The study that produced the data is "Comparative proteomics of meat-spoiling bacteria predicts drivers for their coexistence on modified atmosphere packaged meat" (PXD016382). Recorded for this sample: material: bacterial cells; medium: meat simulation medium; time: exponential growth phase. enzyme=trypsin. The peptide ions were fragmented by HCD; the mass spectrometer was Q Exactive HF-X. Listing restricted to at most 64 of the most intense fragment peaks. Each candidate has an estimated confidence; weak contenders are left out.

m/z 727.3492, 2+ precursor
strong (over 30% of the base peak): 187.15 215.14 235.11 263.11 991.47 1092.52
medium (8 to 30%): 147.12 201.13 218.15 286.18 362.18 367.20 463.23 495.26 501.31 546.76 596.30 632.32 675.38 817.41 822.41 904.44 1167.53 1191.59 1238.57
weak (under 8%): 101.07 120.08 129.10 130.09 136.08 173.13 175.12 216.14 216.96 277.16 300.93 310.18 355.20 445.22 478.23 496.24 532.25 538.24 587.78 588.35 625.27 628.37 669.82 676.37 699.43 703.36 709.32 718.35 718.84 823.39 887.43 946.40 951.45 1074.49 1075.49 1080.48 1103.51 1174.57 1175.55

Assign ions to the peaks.
147.12,y(1)
310.18,y(2)
367.20,y(3)
495.26,y(4)
632.32,y(5)
703.36,y(6)
817.41,y(7)
904.44,y(8)
991.47,y(9)
496.24,y(9)^2+
1092.52,y(10)
546.76,y(10)^2+
1191.59,y(11)
596.30,y(11)^2+
263.11,b(2)
362.18,b(3)
463.23,b(4)
129.10,y(1)-H2O
130.09,y(1)-NH3
478.23,y(4)-NH3
1075.49,y(10)-NH3
1174.57,y(11)-NH3
587.78,y(11)-NH3^2+
445.22,b(4)-H2O
532.25,b(5)-H2O
235.11,a(2)
718.35,prec-H2O^2+
718.84,prec-NH3^2+
173.13,int. VT-CO
201.13,int. VT
101.07,immonium Q
120.08,immonium F
136.08,immonium Y

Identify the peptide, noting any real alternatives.
DFVTSSNAHQGYK
Confidence: near certain, 99%

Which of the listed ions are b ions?
b2, b3 and b4.

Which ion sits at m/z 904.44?
The signal at m/z 904.44 corresponds to y(8), namely the last 8 residues (SNAHQGYK), charge 1+.

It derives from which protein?
Protein-tyrosine-phosphatase (CKN69_04970, A0A5F0N2M3, Carnobacterium divergens), residues 125 to 137.

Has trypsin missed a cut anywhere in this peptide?
None present.